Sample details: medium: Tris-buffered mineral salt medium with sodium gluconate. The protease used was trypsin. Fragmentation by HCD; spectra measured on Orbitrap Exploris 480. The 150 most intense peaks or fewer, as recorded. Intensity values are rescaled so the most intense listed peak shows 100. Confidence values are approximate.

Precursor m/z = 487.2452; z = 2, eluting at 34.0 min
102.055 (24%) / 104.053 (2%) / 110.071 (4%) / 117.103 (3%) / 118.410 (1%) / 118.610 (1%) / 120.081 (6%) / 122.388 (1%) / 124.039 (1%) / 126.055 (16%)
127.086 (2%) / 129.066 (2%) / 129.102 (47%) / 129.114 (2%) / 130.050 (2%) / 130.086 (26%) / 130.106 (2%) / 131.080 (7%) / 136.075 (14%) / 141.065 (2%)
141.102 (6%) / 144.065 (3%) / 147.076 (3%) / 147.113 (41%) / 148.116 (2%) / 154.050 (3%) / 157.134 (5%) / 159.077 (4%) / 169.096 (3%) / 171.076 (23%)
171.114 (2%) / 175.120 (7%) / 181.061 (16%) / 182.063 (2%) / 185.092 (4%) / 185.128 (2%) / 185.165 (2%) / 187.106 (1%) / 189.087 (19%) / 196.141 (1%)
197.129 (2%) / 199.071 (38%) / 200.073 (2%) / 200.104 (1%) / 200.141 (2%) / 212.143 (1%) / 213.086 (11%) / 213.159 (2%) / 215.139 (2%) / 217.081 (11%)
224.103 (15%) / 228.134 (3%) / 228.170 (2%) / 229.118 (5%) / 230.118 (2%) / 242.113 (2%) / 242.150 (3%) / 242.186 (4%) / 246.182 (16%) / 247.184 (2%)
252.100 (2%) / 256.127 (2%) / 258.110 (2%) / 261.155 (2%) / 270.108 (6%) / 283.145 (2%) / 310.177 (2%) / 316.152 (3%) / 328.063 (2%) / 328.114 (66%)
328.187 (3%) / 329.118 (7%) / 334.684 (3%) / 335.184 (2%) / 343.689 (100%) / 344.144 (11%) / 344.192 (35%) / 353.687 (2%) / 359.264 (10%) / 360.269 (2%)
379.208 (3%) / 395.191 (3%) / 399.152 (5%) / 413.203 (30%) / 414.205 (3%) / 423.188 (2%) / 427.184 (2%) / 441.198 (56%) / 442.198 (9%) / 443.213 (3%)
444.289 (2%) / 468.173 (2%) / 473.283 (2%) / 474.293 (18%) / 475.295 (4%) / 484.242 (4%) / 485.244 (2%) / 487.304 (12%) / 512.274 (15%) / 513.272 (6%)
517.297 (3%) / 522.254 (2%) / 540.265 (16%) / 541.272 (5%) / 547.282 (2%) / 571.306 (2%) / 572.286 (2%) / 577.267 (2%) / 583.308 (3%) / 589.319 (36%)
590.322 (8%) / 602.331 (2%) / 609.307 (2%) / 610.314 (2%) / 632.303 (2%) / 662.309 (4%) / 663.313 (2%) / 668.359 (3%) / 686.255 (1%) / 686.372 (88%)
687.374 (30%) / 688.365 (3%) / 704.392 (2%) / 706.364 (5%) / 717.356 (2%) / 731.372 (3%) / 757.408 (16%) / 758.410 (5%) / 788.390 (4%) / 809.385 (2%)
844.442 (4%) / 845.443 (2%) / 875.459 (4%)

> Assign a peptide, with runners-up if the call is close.
ESAPDDLVK 0.99

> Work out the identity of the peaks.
{"102.055": "a1", "129.102": "y1-H2O", "130.086": "y1-NH3", "131.080": "internal SA-CO", "141.065": "internal SA-H2O", "141.102": "internal AP-CO", "147.113": "y1", "148.116": "y1 13C", "159.077": "internal SA", "169.096": "internal AP", "185.092": "internal PD-CO", "185.165": "internal LV-CO", "189.087": "a2", "199.071": "b2-H2O", "200.073": "b2-H2O 13C", "213.086": "internal PD", "213.159": "internal LV", "217.081": "b2", "228.170": "y2-H2O", "229.118": "internal DL", "246.182": "y2", "247.184": "y2 13C", "256.127": "internal SAP", "270.108": "b3-H2O", "328.114": "internal PDD", "328.187": "internal DLV", "329.118": "internal PDD 13C", "334.684": "y6-H2O++", "335.184": "y6-H2O++ 13C", "343.689": "y6++", "344.144": "internal DDL", "344.192": "y6++ 13C", "359.264": "y3", "360.269": "y3 13C", "379.208": "y7++", "399.152": "internal APDD", "441.198": "internal PDDL", "442.198": "internal PDDL 13C", "443.213": "internal DDLV", "474.293": "y4", "475.295": "y4 13C", "540.265": "internal PDDLV", "541.272": "internal PDDLV 13C", "571.306": "y5-H2O", "589.319": "y5", "590.322": "y5 13C", "668.359": "y6-H2O", "686.372": "y6", "687.374": "y6 13C", "757.408": "y7", "758.410": "y7 13C", "844.442": "y8", "845.443": "y8 13C"}